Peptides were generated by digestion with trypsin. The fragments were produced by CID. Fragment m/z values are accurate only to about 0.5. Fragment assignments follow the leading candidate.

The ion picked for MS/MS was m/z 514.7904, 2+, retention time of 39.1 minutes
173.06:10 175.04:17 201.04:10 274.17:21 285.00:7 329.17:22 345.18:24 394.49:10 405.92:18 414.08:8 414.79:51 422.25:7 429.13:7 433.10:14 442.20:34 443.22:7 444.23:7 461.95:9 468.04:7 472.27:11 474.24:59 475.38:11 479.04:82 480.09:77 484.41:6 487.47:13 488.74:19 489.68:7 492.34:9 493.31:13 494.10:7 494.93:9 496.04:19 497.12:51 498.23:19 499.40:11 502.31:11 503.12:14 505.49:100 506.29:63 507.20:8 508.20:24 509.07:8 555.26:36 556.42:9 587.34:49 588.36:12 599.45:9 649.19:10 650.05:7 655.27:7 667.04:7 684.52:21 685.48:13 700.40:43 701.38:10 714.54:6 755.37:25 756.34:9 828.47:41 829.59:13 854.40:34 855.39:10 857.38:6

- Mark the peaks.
  173.06: a2, 175.04: y1, 201.04: b2, 274.17: y2, 329.17: b3, 345.18: y3, 414.79: y7++, 442.20: b4, 443.22: b4 13C, 474.24: y4, 475.38: y4 13C, 505.49: precursor-H2O++, 555.26: b5, 556.42: b5 13C, 587.34: y5, 588.36: y5 13C, 700.40: y6, 701.38: y6 13C, 755.37: b7, 756.34: b7 13C, 828.47: y7, 829.59: y7 13C, 854.40: b8, 855.39: b8 13C

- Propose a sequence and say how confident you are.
    AEQILEAVR, 99%

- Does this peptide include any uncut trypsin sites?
  No missed cleavages.

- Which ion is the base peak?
  The peak at m/z 505.49 is assigned to precursor-H2O++, which represents the whole peptide after loss of water.

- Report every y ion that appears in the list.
  y1, y2, y3, y4, y5, y6 and y7.